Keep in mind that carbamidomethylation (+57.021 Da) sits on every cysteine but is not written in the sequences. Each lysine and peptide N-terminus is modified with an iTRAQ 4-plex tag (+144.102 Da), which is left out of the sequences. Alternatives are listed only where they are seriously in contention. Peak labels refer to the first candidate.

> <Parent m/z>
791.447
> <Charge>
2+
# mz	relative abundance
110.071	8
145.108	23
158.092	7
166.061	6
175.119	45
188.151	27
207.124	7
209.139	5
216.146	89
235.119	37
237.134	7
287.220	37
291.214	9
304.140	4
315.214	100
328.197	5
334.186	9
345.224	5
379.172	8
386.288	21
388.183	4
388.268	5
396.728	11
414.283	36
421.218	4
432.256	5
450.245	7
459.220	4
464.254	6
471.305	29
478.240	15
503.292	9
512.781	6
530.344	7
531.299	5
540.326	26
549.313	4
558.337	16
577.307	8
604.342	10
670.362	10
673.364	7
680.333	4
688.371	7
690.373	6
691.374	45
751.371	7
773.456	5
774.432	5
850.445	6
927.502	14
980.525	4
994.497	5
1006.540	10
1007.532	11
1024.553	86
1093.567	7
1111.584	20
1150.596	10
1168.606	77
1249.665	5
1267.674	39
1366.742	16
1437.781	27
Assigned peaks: 110.071 H immonium, 145.108 intact tag, 158.092 y1-NH3, 175.119 y1, 188.151 a1, 207.124 int(PH-CO), 209.139 int(HV-CO), 216.146 b1, 235.119 int(PH), 237.134 int(HV), 287.220 a2, 315.214 b2, 328.197 y3-NH3, 334.186 int(PHV), 345.224 y3, 379.172 int(GSPH), 386.288 a3, 396.728 b7++, 414.283 b3, 421.218 int(SPHV), 432.256 y4, 464.254 y9++, 471.305 b4, 503.292 y5, 512.781 y10++, 530.344 a5, 531.299 b10-H2O++, 540.326 b5-H2O, 558.337 b5, 604.342 y6, 673.364 y7-H2O, 691.374 y7, 774.432 b7-H2O, 927.502 y9, 1006.540 y10-H2O, 1007.532 y10-NH3, 1024.553 y10, 1093.567 y11-H2O, 1111.584 y11, 1150.596 y12-H2O, 1168.606 y12, 1249.665 y13-H2O, 1267.674 y13, 1366.742 y14
Candidate: AVVGSPHVSTASAVR (confidence 99%)
Modifications: only the fixed ones | Backbone bonds with an ion: 13 of 14 | Source protein: Probable D-lactate dehydrogenase, mitochondrial (Ldhd, Q7TNG8) | Protein positions: 37-51 | Neutral mass: 1580.879 Da | Order not fixed by the main ion series: A13-V14

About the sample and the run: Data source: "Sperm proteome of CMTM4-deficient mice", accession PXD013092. The sample was sourced from Mus musculus. Sample conditions: material: sperm; itraq mix: Cmtm4 knockout and wild type. Protein cleavage by trypsin. Mass spectrometer used: Q Exactive.